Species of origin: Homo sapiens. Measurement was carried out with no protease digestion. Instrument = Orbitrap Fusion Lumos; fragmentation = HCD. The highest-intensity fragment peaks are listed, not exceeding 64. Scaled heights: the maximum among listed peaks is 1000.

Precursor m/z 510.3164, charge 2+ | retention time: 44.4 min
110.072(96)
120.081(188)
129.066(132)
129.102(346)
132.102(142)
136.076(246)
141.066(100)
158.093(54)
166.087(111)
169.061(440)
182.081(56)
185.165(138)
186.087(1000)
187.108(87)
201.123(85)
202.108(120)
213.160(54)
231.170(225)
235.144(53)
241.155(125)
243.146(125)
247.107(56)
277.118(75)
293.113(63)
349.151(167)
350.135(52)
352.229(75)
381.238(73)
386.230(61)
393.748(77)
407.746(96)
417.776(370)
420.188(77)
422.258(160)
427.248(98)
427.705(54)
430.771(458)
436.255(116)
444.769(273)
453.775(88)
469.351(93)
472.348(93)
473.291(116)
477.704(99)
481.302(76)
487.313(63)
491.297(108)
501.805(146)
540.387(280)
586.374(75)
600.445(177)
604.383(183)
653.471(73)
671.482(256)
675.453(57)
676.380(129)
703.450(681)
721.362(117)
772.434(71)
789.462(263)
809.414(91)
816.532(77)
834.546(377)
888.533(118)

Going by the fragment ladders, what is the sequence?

Taking the precursor at m/z 510.3164 with its charge of 2+, we get a neutral mass of 1018.618 Da.

The y series goes from the C-terminus, and its starting value is water plus a proton (19.018):
y1 132.102: +113.084 = L/I
y2 231.170: +99.068 = V
y4 472.348: +241.178 = possibly K + L/I (order not shown)
y5 600.445: +128.097 = K
y6 671.482: +71.037 = A
y7 834.546: +163.064 = Y
Delta (MH+ - last y): 185.08 = possibly A + N, or G + Q (order not shown)

b-ion series, N-terminus onward, starting at 1.007 (a proton):
b2 186.087: +185.080 = possibly A + N, or G + Q (order not shown)
b3 349.151: +163.064 = Y
b4 420.188: +71.037 = A
b6 676.380: +256.192 = maybe K + K
b7 789.462: +113.082 = L/I
b8 888.533: +99.071 = V
From the final b ion to the full peptide (MH+, water subtracted): 113.08 = L/I

Between the cleavages of b 676.380 and y 472.348, by the precursor mass: 128.10 = K

From these steps alone: {185.080}YAKKLVL. L stands for leucine or isoleucine, which have the same mass.

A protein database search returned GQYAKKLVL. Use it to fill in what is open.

185.080 = GQ (calculated 185.080)
The whole peptide comes to 1018.618 Da, against 1018.618 measured.

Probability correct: 99%
Labelled peaks: y1+ at 132.10, y2+ at 231.17, y4+ at 472.35, y5+ at 600.45, y6+ at 671.48, y7+ at 834.55, y7++ at 417.78, b2+ at 186.09, b3+ at 349.15, b4+ at 420.19, b6+ at 676.38, b7+ at 789.46, b8+ at 888.53, b8++ at 444.77, y2-H2O+ at 213.16, y8-NH3++ at 473.29, b2-NH3+ at 169.06, b7-NH3+ at 772.43, b7-H2O++ at 386.23, b8-NH3++ at 436.26, a2+ at 158.09, precursor-NH3++ at 501.81, internal KKLV at 469.35, internal YAKK at 491.30, immonium Y at 136.08